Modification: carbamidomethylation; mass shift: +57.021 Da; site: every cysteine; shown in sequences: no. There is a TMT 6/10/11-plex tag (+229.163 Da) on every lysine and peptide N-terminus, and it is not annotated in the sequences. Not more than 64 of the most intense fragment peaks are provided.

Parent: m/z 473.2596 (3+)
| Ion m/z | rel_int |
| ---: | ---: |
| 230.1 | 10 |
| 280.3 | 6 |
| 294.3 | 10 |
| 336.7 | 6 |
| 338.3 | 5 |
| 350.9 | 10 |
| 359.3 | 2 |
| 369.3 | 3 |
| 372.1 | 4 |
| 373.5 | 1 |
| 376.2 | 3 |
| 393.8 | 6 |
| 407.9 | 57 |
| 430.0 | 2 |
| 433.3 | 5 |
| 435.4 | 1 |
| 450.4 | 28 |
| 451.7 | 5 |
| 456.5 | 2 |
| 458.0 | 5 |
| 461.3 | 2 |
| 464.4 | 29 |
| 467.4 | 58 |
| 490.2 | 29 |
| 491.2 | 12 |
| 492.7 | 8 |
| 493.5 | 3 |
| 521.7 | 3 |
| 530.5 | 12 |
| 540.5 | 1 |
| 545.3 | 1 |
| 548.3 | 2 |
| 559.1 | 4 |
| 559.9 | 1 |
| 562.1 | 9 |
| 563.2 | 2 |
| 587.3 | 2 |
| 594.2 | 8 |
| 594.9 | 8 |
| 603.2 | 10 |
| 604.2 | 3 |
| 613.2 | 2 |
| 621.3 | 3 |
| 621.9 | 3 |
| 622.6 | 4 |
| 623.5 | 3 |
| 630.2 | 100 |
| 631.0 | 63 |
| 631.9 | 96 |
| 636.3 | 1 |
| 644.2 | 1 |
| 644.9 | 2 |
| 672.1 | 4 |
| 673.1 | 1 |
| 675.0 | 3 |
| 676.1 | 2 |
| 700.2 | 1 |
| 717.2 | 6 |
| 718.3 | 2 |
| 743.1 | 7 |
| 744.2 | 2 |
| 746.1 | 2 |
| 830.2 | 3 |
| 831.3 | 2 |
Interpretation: AEELALSHYR
Probability correct: 90%
Other contenders: none
Molecular formula: C60[13C]4H101N16[15N]O19
Monoisotopic mass: 1416.7564 Da
Error: +0.4 ppm
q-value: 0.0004
Protein match: Spermatogenesis-defective protein 39 homolog (Vipas39, Q8BGQ1)
Location: 248-257
Observed mass: 1416.757 Da
Order not shown by the fragments: A1-L6, S7-R10
Peaks accounted for: precursor-H2O(3+) at 467.4 | y4 at 562.1 | y4 isotope at 563.2

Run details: Species: Mus musculus. For digestion, trypsin was used. Note that fragmentation was by CID. MS2 resolution: low (0.5 m/z tolerance).